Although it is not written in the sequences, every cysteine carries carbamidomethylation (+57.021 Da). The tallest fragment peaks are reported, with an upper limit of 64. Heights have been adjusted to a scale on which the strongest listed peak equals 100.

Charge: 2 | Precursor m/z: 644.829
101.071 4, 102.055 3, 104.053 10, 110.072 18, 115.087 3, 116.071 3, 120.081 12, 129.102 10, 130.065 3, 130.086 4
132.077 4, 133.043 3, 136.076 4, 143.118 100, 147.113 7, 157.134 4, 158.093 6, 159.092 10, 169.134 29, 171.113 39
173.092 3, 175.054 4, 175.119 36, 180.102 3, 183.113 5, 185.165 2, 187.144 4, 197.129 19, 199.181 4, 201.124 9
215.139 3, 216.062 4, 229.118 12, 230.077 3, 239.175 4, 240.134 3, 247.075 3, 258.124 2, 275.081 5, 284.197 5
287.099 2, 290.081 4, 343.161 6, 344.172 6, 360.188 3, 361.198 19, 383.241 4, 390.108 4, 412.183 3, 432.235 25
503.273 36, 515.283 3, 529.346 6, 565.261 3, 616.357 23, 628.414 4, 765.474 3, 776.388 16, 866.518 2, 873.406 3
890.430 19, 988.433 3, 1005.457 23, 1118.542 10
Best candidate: GILDNCLAAWR
Match confidence: firm
Mods: only the fixed ones
Chemical formula: C56H89N17O16S
Calculated monoisotopic mass: 1287.6394 Da
Intensity explained: 67%
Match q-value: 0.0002
Protein's organism: Vibrio anguillarum
Observed mass: 1287.643 Da
Order not fixed by the main ion series: G1-I2
Peak labels: immonium C(cam) at 133.043, a2 at 143.118, y1-NH3 at 158.093, immonium W at 159.092, b2 at 171.113, y1 at 175.119, int LD-CO at 201.124, int LD at 229.118, int DN at 230.077, int AW at 258.124, int NC at 275.081, b3 at 284.197, int LDN at 343.161, y2-NH3 at 344.172, y2 at 361.198, int DNC at 390.108, y3 at 432.235, y4 at 503.273, y5 at 616.357, y6 at 776.388, y7-NH3 at 873.406, y7 at 890.430, y8-NH3 at 988.433, y8 at 1005.457, y9 at 1118.542

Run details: The sample is from Vibrio anguillarum. Enzymatic digestion was performed using trypsin. Instrument used: Q Exactive. Fragmentation used: HCD.